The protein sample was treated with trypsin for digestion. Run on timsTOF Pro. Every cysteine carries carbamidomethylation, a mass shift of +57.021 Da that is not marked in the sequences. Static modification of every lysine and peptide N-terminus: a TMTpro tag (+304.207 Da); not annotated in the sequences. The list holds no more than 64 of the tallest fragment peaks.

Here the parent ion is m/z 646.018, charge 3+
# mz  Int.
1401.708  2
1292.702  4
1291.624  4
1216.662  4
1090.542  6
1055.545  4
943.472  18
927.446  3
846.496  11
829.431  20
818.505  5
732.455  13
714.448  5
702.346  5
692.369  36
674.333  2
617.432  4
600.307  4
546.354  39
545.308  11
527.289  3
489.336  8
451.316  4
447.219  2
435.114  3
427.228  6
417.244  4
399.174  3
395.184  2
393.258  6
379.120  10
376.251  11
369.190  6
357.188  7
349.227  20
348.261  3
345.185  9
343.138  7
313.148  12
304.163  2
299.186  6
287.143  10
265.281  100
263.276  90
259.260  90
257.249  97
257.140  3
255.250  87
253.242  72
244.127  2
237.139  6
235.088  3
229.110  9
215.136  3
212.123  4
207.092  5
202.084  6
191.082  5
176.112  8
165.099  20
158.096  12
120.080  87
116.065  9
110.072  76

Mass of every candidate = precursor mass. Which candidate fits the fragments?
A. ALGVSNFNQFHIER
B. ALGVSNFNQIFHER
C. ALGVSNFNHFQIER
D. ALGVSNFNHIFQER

C, peptide ALGVSNFNHFQIER.

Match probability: 99%
Ion assignments:
120.080 → imm(F)
110.072 → imm(H)
546.354 → b3+
692.369 → y5+
829.431 → y6+
943.472 → y7+
732.455 → b5+
376.251 → b1+
846.496 → b6+
545.308 → y4+
489.336 → b2+
1090.542 → y8+
818.505 → a6+
714.448 → b5-H2O+
1291.624 → y10+
417.244 → y3+
399.174 → internal FNH
527.289 → y4-H2O+
348.261 → a1+
304.163 → y2+
244.127 → internal GVS